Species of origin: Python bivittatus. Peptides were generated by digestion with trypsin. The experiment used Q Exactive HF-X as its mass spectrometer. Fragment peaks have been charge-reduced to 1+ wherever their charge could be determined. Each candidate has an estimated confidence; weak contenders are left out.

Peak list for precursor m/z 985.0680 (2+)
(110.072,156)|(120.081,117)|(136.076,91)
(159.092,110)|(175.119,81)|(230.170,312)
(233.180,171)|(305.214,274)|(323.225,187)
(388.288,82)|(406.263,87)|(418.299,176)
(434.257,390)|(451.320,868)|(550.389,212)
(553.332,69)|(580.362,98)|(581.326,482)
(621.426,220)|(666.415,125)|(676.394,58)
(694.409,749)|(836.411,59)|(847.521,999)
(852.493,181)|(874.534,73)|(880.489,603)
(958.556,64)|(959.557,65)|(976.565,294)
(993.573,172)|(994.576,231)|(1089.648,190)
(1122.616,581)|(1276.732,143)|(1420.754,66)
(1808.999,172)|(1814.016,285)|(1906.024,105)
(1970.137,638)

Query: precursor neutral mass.
It is 1968.121 Da, since (m/z − 1.00728) × 2 gives that value.

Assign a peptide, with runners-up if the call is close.
[TMTpro]-EFLWIEPEAVK[TMTpro], secure

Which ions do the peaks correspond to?
451.320 is y1 +K[TMTpro], 550.389 is y2 +V, 621.426 is y3 +A, 847.521 is y5 +PE, 976.565 is y6 +E, 1089.648 is y7 +I, 434.257 is b1 +[TMTpro]-E, 581.326 is b2 +F, 694.409 is b3 +L, 880.489 is b4 +W, 993.573 is b5 +I, 1122.616 is b6 +E, 958.556 is y6-H2O, 676.394 is b3-H2O, 406.263 is a1, 553.332 is a2, 666.415 is a3, 852.493 is a4, 120.081 is Imm-F, 159.092 is Imm-W, 305.214 is whole tag, 959.557 is y6-H2O iso1

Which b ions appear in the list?
b1, b2, b3, b4, b5 and b6.